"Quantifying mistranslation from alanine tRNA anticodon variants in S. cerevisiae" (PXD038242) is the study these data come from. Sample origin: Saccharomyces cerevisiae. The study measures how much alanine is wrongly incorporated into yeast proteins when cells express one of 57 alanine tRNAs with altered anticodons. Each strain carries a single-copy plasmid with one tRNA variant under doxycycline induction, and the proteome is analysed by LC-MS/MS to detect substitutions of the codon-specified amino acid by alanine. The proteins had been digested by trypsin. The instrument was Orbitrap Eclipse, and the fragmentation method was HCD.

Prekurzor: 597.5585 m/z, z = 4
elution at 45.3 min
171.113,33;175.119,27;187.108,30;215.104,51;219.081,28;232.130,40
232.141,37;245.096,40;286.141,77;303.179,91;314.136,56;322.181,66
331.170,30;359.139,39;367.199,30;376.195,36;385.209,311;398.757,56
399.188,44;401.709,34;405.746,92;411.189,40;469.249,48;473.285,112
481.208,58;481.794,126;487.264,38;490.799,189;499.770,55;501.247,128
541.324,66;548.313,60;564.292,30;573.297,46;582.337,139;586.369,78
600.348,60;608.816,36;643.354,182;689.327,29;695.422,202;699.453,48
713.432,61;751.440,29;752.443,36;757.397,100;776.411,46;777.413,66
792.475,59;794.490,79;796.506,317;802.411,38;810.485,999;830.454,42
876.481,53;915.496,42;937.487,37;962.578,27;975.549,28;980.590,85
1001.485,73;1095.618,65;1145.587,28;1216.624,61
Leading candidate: VAPEEHPVLLTEAPM(+15.99)NPK(+42.01)SNR, highly likely, 90%
Elemental formula: C103H167N29O34S
Precursor error: +4.1 ppm
Matched intensity: 14%
Cleavages seen: 6 of 20
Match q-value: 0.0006
Species: Saccharomyces cerevisiae
Order not shown by the fragments: V1-A2, P3-A13, P14-M15, P17-K18, S19-N20
Ion assignments:
- b2, 171.113
- y1, 175.119
- y5^2+, 322.181
- y3, 376.195
- y8-CH4SO^2+, 469.249
- y8^2+, 501.247
- y5, 643.354
- y6, 757.397
- y8-CH4SO, 937.487
- y8, 1001.485